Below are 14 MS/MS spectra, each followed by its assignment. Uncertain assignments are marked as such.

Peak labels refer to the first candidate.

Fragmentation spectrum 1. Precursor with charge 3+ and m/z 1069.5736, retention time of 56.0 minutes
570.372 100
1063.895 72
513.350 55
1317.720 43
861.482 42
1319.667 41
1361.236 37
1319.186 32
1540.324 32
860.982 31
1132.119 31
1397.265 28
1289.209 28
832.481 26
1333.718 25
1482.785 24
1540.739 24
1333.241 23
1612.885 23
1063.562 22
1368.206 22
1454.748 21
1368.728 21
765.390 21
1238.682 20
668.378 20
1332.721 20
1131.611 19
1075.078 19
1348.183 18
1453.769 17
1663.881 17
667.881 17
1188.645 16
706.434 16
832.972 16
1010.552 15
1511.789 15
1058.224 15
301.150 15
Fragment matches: y4 (570.372) | y11++ (667.881) | y14++ (860.982) | y17++ (1010.552) | y18++ (1075.078) | y19++ (1131.611) | y21++ (1238.682) | y22++ (1289.209) | y23++ (1317.720) | y24++ (1361.236) | y26++ (1453.769) | b3 (301.150) | y5-NH3 (668.378) | p-H2O+++ (1063.562) | p-NH3+++ (1063.895) | y14++ isotope (861.482) | y19++ isotope (1132.119)
Ranked matches:
1) KDGNASGTTLLEALDC[Carbamidomethyl]ILPPTRPTDK[Carbamidomethyl]PLR: 25%
2) KDGNASGTTLLEALDC[Carbamidomethyl]ILPPTRPTD[Carbamidomethyl]KPLR: 10%
3) none of these: 65%

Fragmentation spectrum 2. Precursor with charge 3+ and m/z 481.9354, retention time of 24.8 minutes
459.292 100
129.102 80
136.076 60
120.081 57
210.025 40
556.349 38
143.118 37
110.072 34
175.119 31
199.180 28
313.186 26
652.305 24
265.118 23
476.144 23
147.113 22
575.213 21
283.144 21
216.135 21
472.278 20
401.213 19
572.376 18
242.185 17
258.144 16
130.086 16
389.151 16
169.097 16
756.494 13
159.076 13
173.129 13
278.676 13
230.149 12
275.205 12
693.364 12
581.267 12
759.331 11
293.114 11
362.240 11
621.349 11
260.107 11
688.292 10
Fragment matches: y1 (147.113) | y2 (275.205) | y3 (362.240) | y4 (459.292) | y4++ (230.149) | y5 (572.376) | y7 (756.494) | b4 (575.213) | b5 (688.292) | b6 (759.331) | y1-NH3 (130.086) | a1 (129.102) | internal PSK (313.186)
Ranked matches:
1) [Carbamidomethyl]-VC[Carbamidomethyl]EEIAIIPSKK: 30%
2) VC[Carbamidomethyl]EE[Carbamidomethyl]IAIIPSKK: 30%
3) VC[Carbamidomethyl]E[Carbamidomethyl]EIAIIPSKK: 10%
4) none of these: 30%

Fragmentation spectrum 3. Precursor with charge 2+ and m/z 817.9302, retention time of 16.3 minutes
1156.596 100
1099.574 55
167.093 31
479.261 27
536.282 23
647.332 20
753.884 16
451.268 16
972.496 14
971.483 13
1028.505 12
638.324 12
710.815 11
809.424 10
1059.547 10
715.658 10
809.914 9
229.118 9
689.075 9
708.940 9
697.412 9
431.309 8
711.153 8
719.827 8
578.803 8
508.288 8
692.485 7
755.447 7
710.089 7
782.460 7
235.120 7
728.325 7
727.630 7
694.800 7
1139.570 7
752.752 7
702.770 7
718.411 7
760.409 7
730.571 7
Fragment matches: y3 (431.309) | y8 (1059.547) | y9 (1156.596) | y9++ (578.803) | y10++ (647.332) | b2 (229.118) | b4 (479.261) | b7 (760.409) | y9-NH3 (1139.570) | y10-H2O++ (638.324) | a4 (451.268) | p-NH3++ (809.424) | internal HP (235.120)
Ranked matches:
1) DLLHPSPEEE[Carbamidomethyl]KRK: 25%
2) DLLHPSPEE[Carbamidomethyl]EKRK: 25%
3) DLLHPSPE[Carbamidomethyl]EEKRK: 25%
4) none of these: 25%

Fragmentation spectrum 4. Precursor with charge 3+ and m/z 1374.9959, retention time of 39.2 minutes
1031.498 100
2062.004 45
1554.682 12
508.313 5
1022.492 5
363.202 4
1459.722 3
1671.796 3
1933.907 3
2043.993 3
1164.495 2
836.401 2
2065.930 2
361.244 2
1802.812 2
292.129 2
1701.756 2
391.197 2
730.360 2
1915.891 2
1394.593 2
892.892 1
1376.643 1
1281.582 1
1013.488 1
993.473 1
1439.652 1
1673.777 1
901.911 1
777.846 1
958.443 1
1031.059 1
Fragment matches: y3 (361.244) | y36++ (1933.907) | b16 (1673.777) | b17-H2O (1802.812) | b17-H2O++ (901.911) | b25-NH3++ (1376.643)
Ranked matches:
1) KKYGEEHGSC[Carbamidomethyl]QAGIAGFFTEELVVMGAPGSFYWAGTIK: 15%
2) NN[Deamidated]QFQALLQYADPVSAQHAKLSLDGQNIYNAC[Carbamidomethyl]C[Carbamidomethyl]TLR: 15%
3) N[Deamidated]NQFQALLQYADPVSAQHAKLSLDGQNIYNAC[Carbamidomethyl]C[Carbamidomethyl]TLR: 5%
4) none of these: 65%

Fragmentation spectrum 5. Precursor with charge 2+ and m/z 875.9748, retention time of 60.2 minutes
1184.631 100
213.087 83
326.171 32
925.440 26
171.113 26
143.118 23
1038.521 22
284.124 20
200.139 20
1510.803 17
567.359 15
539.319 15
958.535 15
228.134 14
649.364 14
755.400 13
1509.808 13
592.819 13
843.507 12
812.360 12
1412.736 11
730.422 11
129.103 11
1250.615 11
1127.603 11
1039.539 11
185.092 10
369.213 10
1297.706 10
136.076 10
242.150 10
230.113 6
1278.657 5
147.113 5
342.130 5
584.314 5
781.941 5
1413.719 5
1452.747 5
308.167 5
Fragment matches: y1 (147.113) | y4 (567.359) | y5 (730.422) | y6 (843.507) | y7 (958.535) | y9 (1184.631) | y9++ (592.819) | y10 (1297.706) | y10++ (649.364) | y11 (1412.736) | y12 (1509.808) | y12++ (755.400) | b2 (171.113) | b3 (242.150) | y1-H2O (129.103) | a2 (143.118) | internal PD-CO (185.092) | internal PD (213.087) | internal APD (284.124) | internal PDL (326.171) | internal PED (342.130) | internal LYH[Carbamidomethyl]L (584.314) | internal PEDLYH[Carbamidomethyl] (812.360) | imm Y (136.076) | y12 isotope (1510.803)
Ranked matches:
1) GLAPDLPEDLYH[Carbamidomethyl]LIK: 70%
2) none of these: 30%

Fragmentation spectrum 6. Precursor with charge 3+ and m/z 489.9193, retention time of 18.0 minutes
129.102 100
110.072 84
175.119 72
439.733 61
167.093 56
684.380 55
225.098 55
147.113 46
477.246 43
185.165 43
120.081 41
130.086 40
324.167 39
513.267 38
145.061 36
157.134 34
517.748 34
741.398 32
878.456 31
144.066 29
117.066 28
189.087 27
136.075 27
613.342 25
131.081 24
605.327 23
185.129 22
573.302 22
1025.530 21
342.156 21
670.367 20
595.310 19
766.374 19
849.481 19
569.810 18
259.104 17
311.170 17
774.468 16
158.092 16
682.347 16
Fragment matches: y1 (175.119) | y5 (613.342) | y6 (684.380) | y7 (878.456) | y7++ (439.733) | y8 (1025.530) | y8++ (513.267) | y9++ (569.810) | y10++ (605.327) | b2 (145.061) | b3 (259.104) | y1-NH3 (158.092) | y12-NH3++ (682.347) | a2 (117.066) | internal AL-CO (157.134) | internal AL (185.129) | internal ST (189.087) | internal FH[Carbamidomethyl] (342.156) | imm H (110.072) | imm F (120.081)
Ranked matches:
1) SGNALFH[Carbamidomethyl]ASTLHR: 65%
2) SGNALFHASTLH[Carbamidomethyl]R: 5%
3) none of these: 30%

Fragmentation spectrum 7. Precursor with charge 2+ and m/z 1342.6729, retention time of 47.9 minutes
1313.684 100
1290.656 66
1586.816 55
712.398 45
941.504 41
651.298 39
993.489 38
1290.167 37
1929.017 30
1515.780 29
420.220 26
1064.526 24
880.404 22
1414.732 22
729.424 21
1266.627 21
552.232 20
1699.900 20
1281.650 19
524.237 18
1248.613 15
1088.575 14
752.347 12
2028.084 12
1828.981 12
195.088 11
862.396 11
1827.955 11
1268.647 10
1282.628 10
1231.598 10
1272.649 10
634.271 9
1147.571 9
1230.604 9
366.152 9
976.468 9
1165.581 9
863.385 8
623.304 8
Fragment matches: y4 (420.220) | b2 (195.088) | b4 (366.152) | b5 (552.232) | b6 (651.298) | b7 (752.347) | b8 (880.404) | b9 (993.489) | b10 (1064.526) | b11 (1165.581) | b12 (1266.627) | b6-NH3 (634.271) | b8-H2O (862.396) | b8-NH3 (863.385) | b9-NH3 (976.468) | b11-H2O (1147.571) | b12-H2O (1248.613) | a5 (524.237) | a6 (623.304)
Ranked matches:
1) GHNGWVTQIATTPQFPDM[Carbamidomethyl]ILSASR: 25%
2) GHNGWVTQIATTPQFPD[Carbamidomethyl]MILSASR: 10%
3) none of these: 65%

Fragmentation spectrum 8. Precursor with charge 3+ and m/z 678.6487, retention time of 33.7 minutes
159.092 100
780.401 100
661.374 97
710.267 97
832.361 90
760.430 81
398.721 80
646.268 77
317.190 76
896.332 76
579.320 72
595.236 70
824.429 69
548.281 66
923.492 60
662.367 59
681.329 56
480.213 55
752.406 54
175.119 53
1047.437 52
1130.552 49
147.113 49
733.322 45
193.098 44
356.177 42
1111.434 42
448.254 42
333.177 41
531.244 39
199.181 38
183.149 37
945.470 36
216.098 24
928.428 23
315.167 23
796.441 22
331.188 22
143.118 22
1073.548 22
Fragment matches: y1 (147.113) | y2 (333.177) | y3 (480.213) | y4 (595.236) | y5 (710.267) | y6 (896.332) | y8 (1111.434) | b8 (923.492) | y2-H2O (315.167) | y4-CH4SO (531.244) | y5-CH4SO (646.268) | y8-CH4SO (1047.437) | imm W (159.092)
Ranked matches:
1) YPIEHGIITNWDDM[Oxidation]E[Carbamidomethyl]K: 40%
2) none of these: 60%

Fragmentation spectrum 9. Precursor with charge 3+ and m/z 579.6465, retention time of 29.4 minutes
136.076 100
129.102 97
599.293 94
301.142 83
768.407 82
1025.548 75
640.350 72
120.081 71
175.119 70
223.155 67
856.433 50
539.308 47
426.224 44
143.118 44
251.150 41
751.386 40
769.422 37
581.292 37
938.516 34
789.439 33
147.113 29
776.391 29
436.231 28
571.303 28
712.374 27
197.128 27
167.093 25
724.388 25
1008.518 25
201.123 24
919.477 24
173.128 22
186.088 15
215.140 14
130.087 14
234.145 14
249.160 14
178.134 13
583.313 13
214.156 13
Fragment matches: y1 (175.119) | y3 (426.224) | y4 (539.308) | y5 (640.350) | y6 (768.407) | y8 (938.516) | y9 (1025.548) | b2 (251.150) | b4 (436.231) | b5 (599.293) | b6 (712.374) | b8 (856.433) | y6-NH3 (751.386) | y9-NH3 (1008.518) | b5-H2O (581.292) | a2 (223.155) | a5 (571.303) | internal IS-CO (173.128) | internal AN (186.088) | internal TI-H2O (197.128) | internal IS (201.123) | internal TI (215.140) | imm Y (136.076)
Ranked matches:
1) HIANYISGIQTIGH[Carbamidomethyl]R: 75%
2) none of these: 25%

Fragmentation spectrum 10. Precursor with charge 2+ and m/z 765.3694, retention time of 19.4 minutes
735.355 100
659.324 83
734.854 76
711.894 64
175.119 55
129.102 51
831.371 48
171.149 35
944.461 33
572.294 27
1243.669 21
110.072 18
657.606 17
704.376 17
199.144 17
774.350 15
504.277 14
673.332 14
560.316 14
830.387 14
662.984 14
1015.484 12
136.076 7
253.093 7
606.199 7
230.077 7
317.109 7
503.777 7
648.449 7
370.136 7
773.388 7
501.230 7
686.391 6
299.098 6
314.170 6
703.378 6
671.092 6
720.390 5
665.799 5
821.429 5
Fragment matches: y1 (175.119) | y4 (572.294) | y5 (659.324) | y6 (774.350) | y7 (831.371) | y8 (944.461) | y9 (1015.484) | b2 (199.144) | b3 (314.170) | a2 (171.149) | internal DN (230.077) | internal DNS-H2O (299.098) | internal DNS (317.109) | imm H (110.072) | imm Y (136.076)
Ranked matches:
1) VVDNSALGN[Deamidated]SPYHR: 99%
Elemental formula: C65H100N20O23
Intensity explained: 43%
Bond coverage: 9 of 13
Source protein: Large ribosomal subunit protein uL14m (MRPL14, Q6P1L8)

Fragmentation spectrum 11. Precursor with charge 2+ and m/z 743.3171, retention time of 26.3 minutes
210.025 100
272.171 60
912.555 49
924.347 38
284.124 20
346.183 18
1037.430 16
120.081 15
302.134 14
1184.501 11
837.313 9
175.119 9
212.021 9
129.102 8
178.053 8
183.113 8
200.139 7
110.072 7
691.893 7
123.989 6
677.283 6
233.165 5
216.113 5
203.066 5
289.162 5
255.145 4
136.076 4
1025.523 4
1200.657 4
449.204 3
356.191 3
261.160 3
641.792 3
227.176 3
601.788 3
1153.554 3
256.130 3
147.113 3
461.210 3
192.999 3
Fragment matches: y1 (175.119) | y2 (289.162) | y3 (461.210) | y5 (677.283) | y6 (837.313) | y7 (924.347) | y8 (1037.430) | y9 (1184.501) | b2 (203.066) | b3 (302.134) | b4 (449.204) | b3-H2O (284.124) | imm F (120.081)
Ranked matches:
1) DSVFLSC[Carbamidomethyl]SED[Carbamidomethyl]NR: 65%
2) none of these: 35%

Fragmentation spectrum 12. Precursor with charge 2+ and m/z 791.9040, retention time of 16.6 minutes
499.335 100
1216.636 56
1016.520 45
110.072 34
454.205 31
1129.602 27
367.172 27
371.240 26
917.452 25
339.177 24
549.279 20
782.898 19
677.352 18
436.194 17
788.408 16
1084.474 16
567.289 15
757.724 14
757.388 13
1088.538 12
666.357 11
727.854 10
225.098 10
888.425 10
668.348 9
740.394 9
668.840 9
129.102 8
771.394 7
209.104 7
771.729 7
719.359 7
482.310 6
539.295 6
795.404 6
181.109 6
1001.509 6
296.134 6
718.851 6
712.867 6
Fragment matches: none
Ranked matches: no reliable match

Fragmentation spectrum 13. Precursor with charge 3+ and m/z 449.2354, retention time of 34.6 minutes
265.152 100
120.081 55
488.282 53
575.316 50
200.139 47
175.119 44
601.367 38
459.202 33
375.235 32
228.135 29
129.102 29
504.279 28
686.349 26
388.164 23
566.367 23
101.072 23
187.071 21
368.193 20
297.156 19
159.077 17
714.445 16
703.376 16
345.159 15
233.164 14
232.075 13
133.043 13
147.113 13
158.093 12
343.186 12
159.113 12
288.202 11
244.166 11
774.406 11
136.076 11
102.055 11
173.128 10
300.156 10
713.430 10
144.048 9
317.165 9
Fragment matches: y1 (175.119) | y2 (288.202) | y3 (375.235) | y4 (504.279) | y5 (575.316) | y6 (703.376) | y7 (774.406) | b2 (228.135) | b3 (388.164) | b4 (459.202) | y1-NH3 (158.093) | y6-NH3 (686.349) | y6-H2O++ (343.186) | a2 (200.139) | internal LC[Carbamidomethyl]A (345.159) | imm Q (101.072) | imm E (102.055) | imm C(cam) (133.043)
Ranked matches:
1) [Carbamidomethyl]-GLC[Carbamidomethyl]AIAQAESLR: 70%
2) none of these: 30%

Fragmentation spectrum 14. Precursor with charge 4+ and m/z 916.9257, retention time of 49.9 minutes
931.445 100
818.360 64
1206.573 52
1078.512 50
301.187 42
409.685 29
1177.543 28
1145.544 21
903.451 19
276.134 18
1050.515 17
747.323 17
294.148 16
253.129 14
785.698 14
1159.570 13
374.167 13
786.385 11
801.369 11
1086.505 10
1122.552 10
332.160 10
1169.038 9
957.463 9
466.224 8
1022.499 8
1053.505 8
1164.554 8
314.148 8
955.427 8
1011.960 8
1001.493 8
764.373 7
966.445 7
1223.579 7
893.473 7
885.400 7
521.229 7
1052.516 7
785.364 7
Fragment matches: b3 (521.229) | b5 (747.323) | b5++ (374.167) | b6 (818.360) | b6++ (409.685) | b7 (931.445) | b7++ (466.224) | b8 (1078.512) | b9 (1206.573) | y9-H2O (1052.516) | b16-H2O++ (1011.960) | a7 (903.451) | a8 (1050.515) | internal FQ (276.134)
Ranked matches:
1) [Carbamidomethyl]-FRC[Carbamidomethyl]PEALFQPC[Carbamidomethyl]FLGMESC[Carbamidomethyl]GIHETTFNSIMK: 40%
2) none of these: 60%

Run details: Organism(s): Homo sapiens. Recorded for this sample: strain: HEK293T; material: cells; treatment: paclitaxel (mitotic arrest); time: mitosis; medium: DMEM with 10% fetal bovine serum; extract: anti-FLAG immunoprecipitation, in-gel digest. Protein digestion was performed with trypsin. Precursors were fragmented using HCD; instrument: Q Exactive HF.